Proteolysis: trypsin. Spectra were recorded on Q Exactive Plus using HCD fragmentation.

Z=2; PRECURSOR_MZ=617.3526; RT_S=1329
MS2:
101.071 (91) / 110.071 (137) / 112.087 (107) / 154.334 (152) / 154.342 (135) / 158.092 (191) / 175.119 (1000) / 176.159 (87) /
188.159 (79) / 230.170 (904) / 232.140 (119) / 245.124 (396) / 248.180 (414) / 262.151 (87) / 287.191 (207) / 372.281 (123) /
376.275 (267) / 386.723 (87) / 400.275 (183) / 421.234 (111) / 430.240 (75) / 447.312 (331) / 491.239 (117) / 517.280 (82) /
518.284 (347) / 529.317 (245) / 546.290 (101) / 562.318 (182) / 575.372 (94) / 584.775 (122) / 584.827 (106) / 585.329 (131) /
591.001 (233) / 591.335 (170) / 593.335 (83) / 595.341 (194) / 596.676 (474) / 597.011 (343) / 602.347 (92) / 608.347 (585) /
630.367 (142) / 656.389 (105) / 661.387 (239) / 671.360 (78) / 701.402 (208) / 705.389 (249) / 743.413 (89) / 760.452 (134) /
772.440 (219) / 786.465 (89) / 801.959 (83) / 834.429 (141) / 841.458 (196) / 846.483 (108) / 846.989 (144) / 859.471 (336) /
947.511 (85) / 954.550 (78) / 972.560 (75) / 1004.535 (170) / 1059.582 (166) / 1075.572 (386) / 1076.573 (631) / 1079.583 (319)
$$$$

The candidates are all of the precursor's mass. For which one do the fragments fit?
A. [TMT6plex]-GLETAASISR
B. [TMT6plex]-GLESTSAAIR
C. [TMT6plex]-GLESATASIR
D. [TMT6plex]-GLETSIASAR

A.

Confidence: almost certain, 99%
Marked peaks: imm. R-17 = 112.09 | y1-17 = 158.09 | y1 = 175.12 | intact tag = 230.17 | y2-17 = 245.12 | y2 = 262.15 | b1 = 287.19 | a2 = 372.28 | b2 = 400.28 | b3 = 529.32 | parent-18^2 = 608.35 | b4 = 630.37 | b5 = 701.40 | y7 = 705.39 | b6 = 772.44 | y8 = 834.43 | b7-18 = 841.46 | b7 = 859.47 | y9 = 947.51 | b8-18 = 954.55 | b8 = 972.56 | b9 = 1059.58